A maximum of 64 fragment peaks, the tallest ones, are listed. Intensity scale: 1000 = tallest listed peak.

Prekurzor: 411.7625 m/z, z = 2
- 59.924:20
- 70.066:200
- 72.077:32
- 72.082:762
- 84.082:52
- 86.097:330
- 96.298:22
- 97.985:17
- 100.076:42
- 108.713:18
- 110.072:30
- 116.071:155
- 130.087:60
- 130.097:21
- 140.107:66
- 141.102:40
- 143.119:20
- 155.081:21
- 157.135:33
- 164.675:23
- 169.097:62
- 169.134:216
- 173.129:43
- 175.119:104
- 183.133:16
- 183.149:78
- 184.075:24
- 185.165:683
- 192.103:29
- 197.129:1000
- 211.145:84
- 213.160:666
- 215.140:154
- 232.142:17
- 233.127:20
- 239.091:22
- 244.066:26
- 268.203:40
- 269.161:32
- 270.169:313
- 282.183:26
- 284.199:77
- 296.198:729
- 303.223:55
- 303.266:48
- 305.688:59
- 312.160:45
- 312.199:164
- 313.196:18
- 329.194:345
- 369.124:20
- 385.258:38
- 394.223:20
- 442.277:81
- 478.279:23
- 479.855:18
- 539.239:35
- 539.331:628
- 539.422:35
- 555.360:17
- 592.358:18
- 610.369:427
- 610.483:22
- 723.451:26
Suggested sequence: VLAPLPGR
Probability correct: 99%
Mods: none | Elemental formula: C38H67N11O9 | Error: -2.3 ppm | Share of listed intensity explained: 59% | Bonds covered: 7 of 7 | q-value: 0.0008 | Organism: Homo sapiens | Residues whose order the peaks leave open: none
Fragment annotation:
imm. P 70.07
imm. V 72.08
imm. L/I 86.10
int AP-CO 141.10
int PG 155.08
int AP 169.10
y1 175.12
int PL-CO 183.15
a2 185.17
int PL 211.15
b2 213.16
y2 232.14
y5++ 270.17
int LAP 282.18
b3 284.20
y6++ 305.69
y3 329.19
y4 442.28
y5 539.33
y6 610.37
y7 723.45

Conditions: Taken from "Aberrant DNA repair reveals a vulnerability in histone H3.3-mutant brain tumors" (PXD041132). Origin (species): Homo sapiens. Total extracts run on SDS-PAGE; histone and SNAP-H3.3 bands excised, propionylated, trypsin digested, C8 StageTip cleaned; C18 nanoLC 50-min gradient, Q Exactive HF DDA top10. The sample: strain: U2OS; material: cells (histone gel bands from total extract). Cleavage enzyme: trypsin. MS instrument: Q Exactive HF | fragmentation: HCD.